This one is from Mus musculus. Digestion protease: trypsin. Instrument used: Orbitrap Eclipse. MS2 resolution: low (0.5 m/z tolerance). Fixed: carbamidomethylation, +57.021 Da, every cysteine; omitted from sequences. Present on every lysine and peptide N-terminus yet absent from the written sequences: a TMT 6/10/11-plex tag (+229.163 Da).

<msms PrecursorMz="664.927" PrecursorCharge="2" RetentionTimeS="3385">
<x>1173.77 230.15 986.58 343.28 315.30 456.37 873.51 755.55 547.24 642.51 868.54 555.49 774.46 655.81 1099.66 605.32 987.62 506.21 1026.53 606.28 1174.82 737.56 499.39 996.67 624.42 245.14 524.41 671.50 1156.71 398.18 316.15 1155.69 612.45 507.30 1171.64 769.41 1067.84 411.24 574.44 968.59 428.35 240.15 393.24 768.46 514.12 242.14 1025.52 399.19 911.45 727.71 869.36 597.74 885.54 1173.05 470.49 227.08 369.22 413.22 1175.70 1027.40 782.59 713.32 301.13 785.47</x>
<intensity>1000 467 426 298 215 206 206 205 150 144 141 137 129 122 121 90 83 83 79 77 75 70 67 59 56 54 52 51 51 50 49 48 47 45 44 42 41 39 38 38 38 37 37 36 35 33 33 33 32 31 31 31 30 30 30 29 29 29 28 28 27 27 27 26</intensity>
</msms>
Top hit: ILVSLLQASR (confident)
Theoretical neutral mass: 1327.8390 Da
Share of listed intensity explained: 44%
Cleavages seen: 8 of 9
Organism: Mus musculus
Precursor neutral mass: 1327.839 Da
Order taken from the database: S9-R10
Ions assigned:
- 245.14: y2-NH3
- 315.30: a1
- 343.28: b1
- 428.35: a2
- 456.37: b2
- 555.49: b3
- 574.44: y5
- 624.42: b4-H2O
- 642.51: b4
- 655.81: prec-H2O++
- 737.56: b5-H2O
- 755.55: b5
- 774.46: y7
- 868.54: b6
- 869.36: b6 iso1
- 873.51: y8
- 986.58: y9
- 987.62: y9 iso1
- 996.67: b7
- 1067.84: b8